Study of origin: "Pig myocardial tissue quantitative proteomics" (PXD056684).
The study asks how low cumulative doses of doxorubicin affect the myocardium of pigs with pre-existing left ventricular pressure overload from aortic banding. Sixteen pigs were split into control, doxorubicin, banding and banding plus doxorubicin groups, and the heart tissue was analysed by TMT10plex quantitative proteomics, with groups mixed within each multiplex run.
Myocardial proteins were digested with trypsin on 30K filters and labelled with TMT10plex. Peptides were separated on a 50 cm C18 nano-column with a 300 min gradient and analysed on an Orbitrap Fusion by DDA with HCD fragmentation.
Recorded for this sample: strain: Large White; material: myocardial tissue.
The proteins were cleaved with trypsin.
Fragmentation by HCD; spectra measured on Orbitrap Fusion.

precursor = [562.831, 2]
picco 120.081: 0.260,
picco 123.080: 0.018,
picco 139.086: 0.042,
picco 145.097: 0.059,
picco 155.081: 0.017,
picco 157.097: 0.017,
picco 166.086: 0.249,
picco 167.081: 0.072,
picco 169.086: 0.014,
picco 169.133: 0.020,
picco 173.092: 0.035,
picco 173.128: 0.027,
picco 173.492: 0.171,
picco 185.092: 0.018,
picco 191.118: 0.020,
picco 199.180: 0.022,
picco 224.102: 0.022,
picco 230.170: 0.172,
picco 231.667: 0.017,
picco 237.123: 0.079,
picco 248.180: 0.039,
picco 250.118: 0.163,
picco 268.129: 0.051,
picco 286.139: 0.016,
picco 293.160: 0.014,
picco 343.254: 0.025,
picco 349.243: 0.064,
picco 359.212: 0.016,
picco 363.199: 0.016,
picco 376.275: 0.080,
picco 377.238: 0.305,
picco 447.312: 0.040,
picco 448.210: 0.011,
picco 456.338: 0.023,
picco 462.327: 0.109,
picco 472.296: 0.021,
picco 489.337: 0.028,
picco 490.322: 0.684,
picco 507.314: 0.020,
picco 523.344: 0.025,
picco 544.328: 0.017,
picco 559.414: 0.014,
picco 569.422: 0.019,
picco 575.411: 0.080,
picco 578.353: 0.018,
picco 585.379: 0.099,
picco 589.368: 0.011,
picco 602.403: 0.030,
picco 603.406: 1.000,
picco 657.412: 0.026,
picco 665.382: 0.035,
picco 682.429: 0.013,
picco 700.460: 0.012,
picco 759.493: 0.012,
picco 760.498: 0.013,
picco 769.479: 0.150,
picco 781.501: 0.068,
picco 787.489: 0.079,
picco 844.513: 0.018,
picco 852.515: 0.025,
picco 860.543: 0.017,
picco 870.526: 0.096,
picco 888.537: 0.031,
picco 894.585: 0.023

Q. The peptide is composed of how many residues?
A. Its length is 8 residues.

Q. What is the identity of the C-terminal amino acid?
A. Phenylalanine, i.e. F.

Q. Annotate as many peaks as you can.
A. 120.081 = Imm-F | 145.097 = internal TA-28 | 155.081 = internal TA-18 | 157.097 = internal PS-28 | 166.086 = y1 | 167.081 = internal PS-18 | 173.092 = internal TA | 185.092 = internal PS | 230.170 = intact tag | 237.123 = y2 | 268.129 = internal PST-18 | 286.139 = internal PST | 349.243 = a1 | 377.238 = b1 | 462.327 = a2 | 490.322 = b2 | 575.411 = a3 | 603.406 = b3 | 700.460 = b4 | 759.493 = a5 | 769.479 = b5-18 | 787.489 = b5 | 860.543 = a6 | 870.526 = b6-18 | 888.537 = b6

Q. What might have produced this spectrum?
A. (tmt)-FILPSTAF (confidence 99%)

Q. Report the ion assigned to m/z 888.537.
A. The ion observed at m/z 888.537 is b6. It represents the first 6 residues (FILPST), charge 1+.

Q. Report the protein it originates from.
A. Platelet glycoprotein 4 (CD36, A0A0B8RW07), residues 293 to 300.

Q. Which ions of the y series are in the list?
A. y1 and y2.